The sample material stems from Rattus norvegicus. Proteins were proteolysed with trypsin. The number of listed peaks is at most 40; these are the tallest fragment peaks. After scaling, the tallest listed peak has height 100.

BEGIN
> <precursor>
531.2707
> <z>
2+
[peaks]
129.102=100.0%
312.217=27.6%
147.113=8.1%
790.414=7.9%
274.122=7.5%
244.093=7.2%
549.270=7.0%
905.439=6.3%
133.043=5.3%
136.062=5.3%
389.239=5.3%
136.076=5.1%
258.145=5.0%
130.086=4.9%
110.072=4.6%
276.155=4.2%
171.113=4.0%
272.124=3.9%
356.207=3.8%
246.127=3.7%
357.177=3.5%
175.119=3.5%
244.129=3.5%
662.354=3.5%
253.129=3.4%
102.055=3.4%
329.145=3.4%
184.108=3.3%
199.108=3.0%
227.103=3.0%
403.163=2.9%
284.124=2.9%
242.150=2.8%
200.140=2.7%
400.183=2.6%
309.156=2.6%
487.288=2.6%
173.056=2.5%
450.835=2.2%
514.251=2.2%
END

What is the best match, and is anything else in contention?
- [+57.0215]-VDGALC[+57.0215]LEK, good

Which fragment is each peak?
129.10 → a1
147.11 → y1
790.41 → y7
274.12 → LC[+57.0215] internal
244.09 → DGA internal
549.27 → y4
905.44 → y8
133.04 → imm(C(cam))
389.24 → y3
258.15 → y2-H2O
130.09 → y1-NH3
276.16 → y2
272.12 → b2
246.13 → LC[+57.0215]-CO internal
357.18 → DGAL internal
244.13 → a2
662.35 → y5
102.06 → imm(E)
329.15 → b3
403.16 → C[+57.0215]LE internal
242.15 → GAL internal
400.18 → b4
173.06 → DG internal